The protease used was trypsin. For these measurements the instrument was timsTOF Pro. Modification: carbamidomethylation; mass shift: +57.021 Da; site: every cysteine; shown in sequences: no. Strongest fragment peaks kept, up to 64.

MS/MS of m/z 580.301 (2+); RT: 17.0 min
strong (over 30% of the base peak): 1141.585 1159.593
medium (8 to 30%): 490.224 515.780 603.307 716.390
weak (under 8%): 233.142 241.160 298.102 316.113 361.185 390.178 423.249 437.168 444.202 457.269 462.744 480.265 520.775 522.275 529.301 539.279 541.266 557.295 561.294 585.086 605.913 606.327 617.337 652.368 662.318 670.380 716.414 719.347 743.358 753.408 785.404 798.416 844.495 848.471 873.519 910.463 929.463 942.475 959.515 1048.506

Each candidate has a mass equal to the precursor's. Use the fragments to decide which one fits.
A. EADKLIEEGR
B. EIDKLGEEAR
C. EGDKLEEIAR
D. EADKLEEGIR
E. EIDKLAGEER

Option A.

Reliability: very strong
Matched peaks:
298.102: b3-H2O
316.113: b3
361.185: y3
444.202: b4
480.265: y8++
490.224: y4
515.780: y9++
529.301: a5
539.279: b5-H2O
557.295: b5
603.307: y5
652.368: b6-H2O
670.380: b6
716.390: y6
844.495: y7
910.463: b8-H2O
942.475: y8-NH3
959.515: y8
1159.593: precursor